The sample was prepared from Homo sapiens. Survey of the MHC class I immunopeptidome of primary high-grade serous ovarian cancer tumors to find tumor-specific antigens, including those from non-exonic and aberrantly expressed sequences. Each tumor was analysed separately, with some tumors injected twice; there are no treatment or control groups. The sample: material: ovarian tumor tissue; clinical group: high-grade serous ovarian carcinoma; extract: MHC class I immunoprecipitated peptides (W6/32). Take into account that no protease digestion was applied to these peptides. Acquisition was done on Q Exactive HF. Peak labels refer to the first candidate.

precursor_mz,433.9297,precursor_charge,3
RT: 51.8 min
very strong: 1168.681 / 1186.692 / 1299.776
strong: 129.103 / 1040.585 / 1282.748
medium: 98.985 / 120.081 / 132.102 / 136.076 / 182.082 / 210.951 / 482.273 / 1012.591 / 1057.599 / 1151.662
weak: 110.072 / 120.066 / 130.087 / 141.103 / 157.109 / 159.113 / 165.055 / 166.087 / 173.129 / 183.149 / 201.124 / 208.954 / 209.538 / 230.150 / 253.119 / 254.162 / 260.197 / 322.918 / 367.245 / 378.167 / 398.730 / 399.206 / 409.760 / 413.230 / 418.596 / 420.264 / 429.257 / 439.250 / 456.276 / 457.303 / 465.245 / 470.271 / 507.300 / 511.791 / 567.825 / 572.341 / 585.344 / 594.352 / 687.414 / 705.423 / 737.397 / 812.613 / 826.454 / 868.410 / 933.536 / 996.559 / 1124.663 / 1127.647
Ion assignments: 132.10: y1 +I, 260.20: y2 +K, 409.76: y7++, 933.54: y8 +D, 572.34: y10++ +PI, 254.16: b2 +RP, 367.25: b3 +I, 482.27: b4 +D, 826.45: b7 +TSR, 470.27: b8++ +L, 1040.59: b9 +T, 1168.68: b10 +K, 457.30: y4-NH3, 465.25: b4-NH3, 511.79: b9-H2O++, 1151.66: b10-NH3, 1012.59: a9, 1299.78: p
Interpretation: RPIDTSRLTKI (0.99)
Mods: none
Precursor mass error: +0.2 ppm
Share of listed intensity explained: 45%
Cleavages seen: 8 of 10
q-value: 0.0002
Source protein: Eukaryotic translation initiation factor 4 gamma 1 (EIF4G1, Q04637)
Position in protein: 1062-1072
Order not fixed by the main ion series: T5-R7